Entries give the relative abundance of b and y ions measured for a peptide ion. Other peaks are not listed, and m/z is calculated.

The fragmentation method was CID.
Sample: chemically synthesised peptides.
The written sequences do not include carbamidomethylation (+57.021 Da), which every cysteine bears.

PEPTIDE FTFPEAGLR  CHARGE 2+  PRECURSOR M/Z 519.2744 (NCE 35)
175.119; 1 y1
208.634; 1 y4^2
249.123; 14 b2
273.156; 1 y5^2
288.203; 1 y2
321.682; 8 y6^2
345.224; 3 y3
395.216; 61 y7^2
396.192; 17 b3
416.262; 3 y4
445.740; 1 y8^2
493.245; 1 b4
545.304; 4 y5
622.287; 1 b5
642.357; 100 y6
693.324; 2 b6
750.346; 1 b7
789.425; 50 y7
863.430; 1 b8
890.473; 3 y8

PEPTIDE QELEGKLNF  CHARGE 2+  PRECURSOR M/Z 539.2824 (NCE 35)
166.086; 13 y1
258.108; 14 b2
280.129; 14 y2
343.179; 1 b6^2
354.190; 36 y6^2
371.193; 9 b3
393.213; 10 y3
410.732; 33 y7^2
456.743; 19 b8^2
475.253; 1 y8^2
500.235; 10 b4
521.308; 36 y4
557.257; 1 b5
578.330; 100 y5
685.352; 3 b6
707.372; 44 y6
798.436; 4 b7
820.456; 31 y7
912.479; 4 b8
949.499; 1 y8

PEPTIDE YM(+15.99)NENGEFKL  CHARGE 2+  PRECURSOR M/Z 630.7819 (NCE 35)
260.197; 18 y2
297.168; 1 y5^2
311.106; 24 b2
354.190; 2 y6^2
407.265; 31 y3
425.149; 6 b3
475.733; 1 y8^2
536.308; 7 y4
549.250; 12 y9^2
554.192; 17 b4
565.235; 10 b9^2
593.329; 19 y5
668.234; 9 b5
707.372; 26 y6
725.256; 3 b6
836.415; 18 y7
854.299; 21 b7
950.458; 100 y8
1001.367; 30 b8
1097.493; 5 y9
1129.462; 3 b9

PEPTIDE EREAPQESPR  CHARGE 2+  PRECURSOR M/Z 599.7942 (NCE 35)
175.119; 3 y1
272.172; 4 y2
286.151; 4 b2
292.145; 1 b5^2
356.175; 1 b6^2
357.182; 5 y6^2
359.204; 27 y3
392.701; 1 y7^2
415.194; 6 b3
457.222; 1 y8^2
464.212; 1 b8^2
486.231; 6 b4
488.246; 4 y4
512.738; 2 b9^2
535.273; 100 y9^2
583.283; 5 b5
616.305; 5 y5
711.342; 6 b6
713.358; 27 y6
784.395; 13 y7
840.385; 25 b7
913.437; 14 y8
927.417; 10 b8
1024.469; 3 b9

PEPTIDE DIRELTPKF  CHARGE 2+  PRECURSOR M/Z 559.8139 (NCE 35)
166.086; 1 y1
229.118; 1 b2
246.644; 1 y4^2
257.635; 1 b4^2
294.181; 5 y2
303.186; 1 y5^2
314.177; 1 b5^2
364.701; 1 b6^2
367.708; 1 y6^2
385.219; 2 b3
391.234; 29 y3
413.227; 4 b7^2
445.758; 2 y7^2
477.274; 12 b8^2
492.282; 4 y4
514.262; 6 b4
605.366; 2 y5
627.346; 14 b5
728.394; 100 b6
734.408; 1 y6
825.446; 1 b7
890.509; 1 y7
953.541; 7 b8
1003.594; 1 y8

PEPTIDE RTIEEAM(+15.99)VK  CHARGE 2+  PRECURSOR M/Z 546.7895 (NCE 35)
246.181; 24 y2
258.156; 3 b2
315.166; 1 b5^2
350.685; 10 b6^2
371.240; 7 b3
393.217; 14 y3
418.215; 1 y7^2
424.203; 23 b7^2
464.254; 66 y4
473.737; 3 b8^2
500.283; 58 b4
593.296; 35 y5
629.325; 100 b5
700.362; 45 b6
722.339; 7 y6
835.423; 7 y7
847.398; 85 b7
936.471; 18 y8
946.466; 80 b8

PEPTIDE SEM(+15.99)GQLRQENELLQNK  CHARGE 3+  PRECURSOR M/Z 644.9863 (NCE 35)
195.111; 1 y3^2
217.082; 5 b2
261.156; 3 y2
308.195; 1 y5^2
364.117; 2 b3
389.214; 4 y3
409.695; 2 b7^2
421.139; 1 b4
429.738; 1 y7^2
473.724; 2 b8^2
494.259; 1 y8^2
502.298; 15 y4
538.245; 5 b9^2
549.197; 4 b5
558.288; 2 y9^2
595.267; 5 b10^2
615.382; 14 y5
636.339; 19 y10^2
659.788; 7 b11^2
662.281; 3 b6
692.881; 12 y11^2
716.330; 7 b12^2
744.425; 7 y6
756.910; 6 y12^2
772.872; 5 b13^2
785.421; 43 y13^2
818.383; 4 b7
836.902; 5 b14^2
858.939; 100 y14^2
946.441; 1 b8
987.511; 3 y8
1075.484; 2 b9
1115.569; 3 y9
1189.527; 1 b10
1318.569; 1 b11
1431.653; 1 b12
1544.737; 1 b13

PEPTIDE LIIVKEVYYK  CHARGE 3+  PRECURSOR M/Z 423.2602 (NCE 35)
147.113; 1 y1
227.175; 10 b2
237.123; 1 y3^2
284.215; 1 b5^2
286.658; 1 y4^2
310.176; 1 y2
340.259; 1 b3
348.736; 1 b6^2
351.179; 1 y5^2
398.271; 1 b7^2
415.226; 2 y6^2
439.328; 1 b4
464.761; 5 y7^2
473.239; 1 y3
521.303; 100 y8^2
561.334; 1 b9^2
567.423; 1 b5
572.308; 1 y4
577.845; 7 y9^2
696.465; 1 b6
701.350; 1 y5
795.534; 1 b7
829.445; 1 y6
928.514; 1 y7
958.597; 1 b8

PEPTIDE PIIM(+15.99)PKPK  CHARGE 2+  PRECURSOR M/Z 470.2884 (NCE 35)
147.113; 1 y1
211.144; 38 b2
235.160; 1 y4^2
244.166; 25 y2
308.678; 1 y5^2
324.228; 12 b3
348.709; 2 b6^2
365.220; 11 y6^2
372.261; 2 y3
397.236; 5 b7^2
421.762; 10 y7^2
568.316; 1 b5
616.349; 23 y5
696.411; 15 b6
729.433; 100 y6
793.464; 1 b7
842.517; 8 y7

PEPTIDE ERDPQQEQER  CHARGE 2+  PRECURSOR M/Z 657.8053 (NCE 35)
286.151; 17 b2
304.162; 9 y2
345.164; 2 y5^2
401.178; 71 b3
409.194; 4 y6^2
432.220; 16 y3
457.720; 8 y7^2
498.231; 17 b4
515.233; 3 y8^2
561.263; 26 y4
570.749; 8 b9^2
593.284; 100 y9^2
626.289; 37 b5
689.321; 5 y5
754.348; 9 b6
817.380; 6 y6
883.390; 18 b7
914.433; 75 y7
1011.449; 13 b8
1029.460; 11 y8
1140.492; 14 b9

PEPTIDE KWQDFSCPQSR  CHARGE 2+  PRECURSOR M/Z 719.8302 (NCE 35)
262.151; 5 y2
315.182; 13 b2
324.150; 1 y5^2
390.210; 4 y3
443.240; 8 b3
476.703; 2 b7^2
487.262; 65 y4
558.267; 49 b4
562.743; 1 y9^2
589.258; 1 b9^2
647.293; 50 y5
655.783; 24 y10^2
705.336; 17 b5
734.325; 55 y6
792.367; 8 b6
881.393; 100 y7
952.398; 18 b7
996.420; 87 y8
1049.451; 1 b8
1124.479; 67 y9
1177.510; 5 b9
1264.542; 3 b10
1310.558; 45 y10

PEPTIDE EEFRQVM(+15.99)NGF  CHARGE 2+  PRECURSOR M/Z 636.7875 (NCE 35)
223.108; 14 y2
259.092; 8 b2
337.151; 27 y3
345.664; 1 b5^2
395.198; 2 b6^2
406.161; 2 b3
468.716; 7 b7^2
484.186; 59 y4
507.745; 13 y8^2
525.737; 30 b8^2
554.248; 100 b9^2
562.262; 16 b4
572.266; 4 y9^2
583.254; 17 y5
690.321; 10 b5
711.313; 8 y6
789.389; 60 b6
867.414; 15 y7
936.424; 43 b7
1014.483; 11 y8
1050.467; 6 b8
1107.489; 5 b9
1143.525; 1 y9

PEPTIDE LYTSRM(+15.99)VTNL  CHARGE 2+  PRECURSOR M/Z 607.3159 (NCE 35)
246.145; 27 y2
277.155; 26 b2
311.171; 2 b5^2
347.193; 32 y3
375.202; 1 y6^2
378.202; 10 b3
434.223; 4 b7^2
446.261; 7 y4
465.234; 1 b4
469.242; 38 y8^2
484.747; 11 b8^2
541.769; 100 b9^2
550.774; 27 y9^2
593.296; 6 y5
621.336; 9 b5
749.397; 7 y6
768.371; 8 b6
836.429; 22 y7
867.439; 81 b7
937.477; 82 y8
968.487; 80 b8
1082.530; 5 b9
1100.541; 3 y9

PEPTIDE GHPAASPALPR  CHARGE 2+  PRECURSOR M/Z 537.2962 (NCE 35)
175.119; 1 y1
195.088; 31 b2
261.127; 1 b6^2
272.172; 2 y2
277.176; 1 y5^2
292.140; 1 b3
345.172; 1 b8^2
363.178; 3 b4
385.256; 1 y3
391.730; 1 y8^2
401.714; 1 b9^2
434.215; 4 b5
440.256; 28 y9^2
456.293; 1 y4
508.785; 1 y10^2
521.247; 3 b6
553.346; 6 y5
618.299; 1 b7
640.378; 7 y6
689.337; 1 b8
711.415; 7 y7
782.452; 3 y8
802.421; 2 b9
879.505; 100 y9
899.473; 1 b10